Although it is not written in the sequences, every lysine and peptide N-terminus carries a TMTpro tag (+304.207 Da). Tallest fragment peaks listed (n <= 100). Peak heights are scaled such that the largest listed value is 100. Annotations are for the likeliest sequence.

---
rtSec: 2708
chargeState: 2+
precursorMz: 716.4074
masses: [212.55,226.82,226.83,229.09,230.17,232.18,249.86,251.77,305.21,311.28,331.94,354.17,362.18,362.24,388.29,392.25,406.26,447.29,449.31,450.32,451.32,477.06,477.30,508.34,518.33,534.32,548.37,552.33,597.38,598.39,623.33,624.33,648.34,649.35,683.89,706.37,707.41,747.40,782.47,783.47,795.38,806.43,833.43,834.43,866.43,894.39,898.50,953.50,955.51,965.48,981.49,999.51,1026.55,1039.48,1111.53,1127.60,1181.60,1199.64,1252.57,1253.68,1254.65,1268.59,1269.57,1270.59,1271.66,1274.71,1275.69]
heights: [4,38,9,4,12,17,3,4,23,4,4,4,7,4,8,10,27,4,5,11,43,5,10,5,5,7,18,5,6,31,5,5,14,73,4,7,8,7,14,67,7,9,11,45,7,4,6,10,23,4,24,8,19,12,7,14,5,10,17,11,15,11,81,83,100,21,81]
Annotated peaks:
305.21: intact tag
406.26: b1
449.31: a2
451.32: y1
477.30: b2
534.32: b3
598.39: y2
649.35: b4
706.37: b5
707.41: precursor-H2O^2+
783.47: y4
806.43: a6
834.43: b6
898.50: y5
953.50: a7
955.51: y6
981.49: b7
1026.55: y7
Hits: {"TAGN[Deamidated]GQFK": 0.99}
Modifications: deamidation on N4 | Theoretical neutral mass: 1430.8015 Da | Precursor error: -0.9 ppm | Matched intensity: 37% | Bonds covered: 7 of 7 | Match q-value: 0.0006 | Measured neutral mass: 1430.800 Da | Residues the ladder does not order: none

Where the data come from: Digestion was done with trypsin. Measurements were performed with Orbitrap Fusion Lumos as the instrument.